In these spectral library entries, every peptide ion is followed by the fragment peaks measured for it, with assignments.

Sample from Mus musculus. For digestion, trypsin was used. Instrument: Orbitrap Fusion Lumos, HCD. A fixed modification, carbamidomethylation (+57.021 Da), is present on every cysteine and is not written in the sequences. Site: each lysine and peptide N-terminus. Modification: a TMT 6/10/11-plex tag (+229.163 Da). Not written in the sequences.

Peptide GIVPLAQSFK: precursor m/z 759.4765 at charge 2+
178.198=3 178.204=12 183.149=13[internal PL-CO]
188.159=3 211.144=8[internal PL] 230.170=39[intact tag]
242.150=2 259.197=5[a1] 263.192=2
282.181=8[internal PLA] 287.192=26[b1] 339.202=6
372.281=38[a2] 376.276=25[y1] 399.292=6
400.276=81[b2] 410.240=3[internal PLAQ] 424.292=4
455.354=2 471.349=20[a3] 497.271=2[internal PLAQS]
499.344=73[b3] 523.344=14[y2] 594.331=2
596.397=3[b4] 610.376=25[y3] 680.360=4
681.363=4 681.485=5[a5] 709.481=16[b5]
720.424=4[y4-H2O] 721.409=6[y4-NH3] 727.435=4
738.434=17[y4] 752.522=2[a6] 780.518=12[b6]
790.444=2 794.445=3 795.446=3
809.471=27[y5] 861.482=3 862.481=5
865.489=6 894.491=2 895.494=4
908.576=10[b7] 922.554=8[y6] 965.529=3
966.530=6 967.531=6 995.607=6[b8]
1001.598=4[y7-H2O] 1002.583=3[y7-NH3] 1019.608=100[y7]
1066.601=4 1118.676=18[y8] 1142.681=2[b9]
1231.758=2[y9] 1288.781=8 1307.744=3
1359.817=10 1360.815=21 1362.827=9
1363.825=18
Est. probability: 99%

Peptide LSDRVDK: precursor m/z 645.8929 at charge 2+
156.123=3 159.133=3 176.160=3
178.203=13 230.170=46[intact tag] 315.259=7[a1]
343.254=9[b1] 345.197=4 371.204=5[internal DRV]
373.740=25[y4(2+)] 376.276=48[y1] 430.286=4[b2]
458.259=15[b6(2+)] 467.264=9 491.303=5[y2]
504.045=4 504.296=3 545.313=26[b3]
558.317=4 559.822=4 567.329=4
568.335=4 568.833=5 590.371=7[y3]
591.356=3 602.371=11 615.876=16
624.882=16 628.374=4 628.867=5
630.888=3 636.888=30[parent-H2O(2+)] 637.380=100[parent-NH3(2+)]
659.392=7 684.388=6[b4-NH3] 688.335=10
689.338=11 701.414=7[b4] 729.446=6[y4-NH3]
746.472=15[y4] 800.482=3[b5] 817.508=4
843.524=4 873.486=6 898.482=13[b6-NH3]
915.509=63[b6] 916.495=10 931.504=6[y6-NH3]
933.519=27 948.530=7[y6] 1044.587=3
1061.614=10 1072.619=3 1073.617=3
1075.629=3 1098.600=4 1101.611=3
1114.639=4 1115.626=23 1118.636=26
1132.581=4 1132.651=57 1135.661=56
1136.658=60
Est. probability: 99%